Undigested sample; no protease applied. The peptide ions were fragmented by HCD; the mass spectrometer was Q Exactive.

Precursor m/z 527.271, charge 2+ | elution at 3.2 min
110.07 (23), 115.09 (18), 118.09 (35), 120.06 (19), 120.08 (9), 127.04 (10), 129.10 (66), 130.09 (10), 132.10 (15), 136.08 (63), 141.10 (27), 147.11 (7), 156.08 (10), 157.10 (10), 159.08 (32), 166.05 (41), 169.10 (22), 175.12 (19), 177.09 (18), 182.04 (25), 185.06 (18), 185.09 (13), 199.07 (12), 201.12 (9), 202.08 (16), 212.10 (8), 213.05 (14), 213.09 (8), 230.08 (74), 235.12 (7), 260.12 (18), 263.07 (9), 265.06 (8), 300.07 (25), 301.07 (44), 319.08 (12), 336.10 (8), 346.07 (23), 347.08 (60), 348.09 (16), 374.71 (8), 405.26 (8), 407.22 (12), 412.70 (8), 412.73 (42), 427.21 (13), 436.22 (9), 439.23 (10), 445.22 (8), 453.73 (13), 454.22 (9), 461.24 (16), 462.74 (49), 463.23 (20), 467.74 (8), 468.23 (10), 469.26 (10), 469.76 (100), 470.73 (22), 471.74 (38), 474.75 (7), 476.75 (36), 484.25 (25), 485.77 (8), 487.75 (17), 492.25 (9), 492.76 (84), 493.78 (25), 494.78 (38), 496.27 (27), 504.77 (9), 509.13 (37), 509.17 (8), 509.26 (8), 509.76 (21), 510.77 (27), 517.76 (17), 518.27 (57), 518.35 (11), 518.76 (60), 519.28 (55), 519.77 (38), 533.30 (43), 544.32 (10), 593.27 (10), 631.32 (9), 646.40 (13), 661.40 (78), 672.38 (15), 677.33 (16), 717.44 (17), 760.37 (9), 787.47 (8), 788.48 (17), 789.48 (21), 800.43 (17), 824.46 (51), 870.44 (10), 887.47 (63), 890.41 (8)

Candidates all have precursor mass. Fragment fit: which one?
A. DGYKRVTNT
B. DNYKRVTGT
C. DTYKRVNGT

Pick B, DNYKRVTGT. Per candidate, the matched b and y ions number 3 for A, 11 for B and 5 for C.

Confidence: confident
Assigned peaks:
ion	m/z
y1	120.06
immonium Y	136.08
y2-H2O	159.08
y2	177.09
a2	202.08
b2-NH3	213.05
b2	230.08
y3-H2O	260.12
y7^2	412.73
b7^2	439.23
y8-NH3^2	461.24
b8^2	467.74
y8^2	469.76
p-H2O^2	518.27
p-NH3^2	518.76
y5	533.30
y6	661.40
b5	677.33
y7	824.46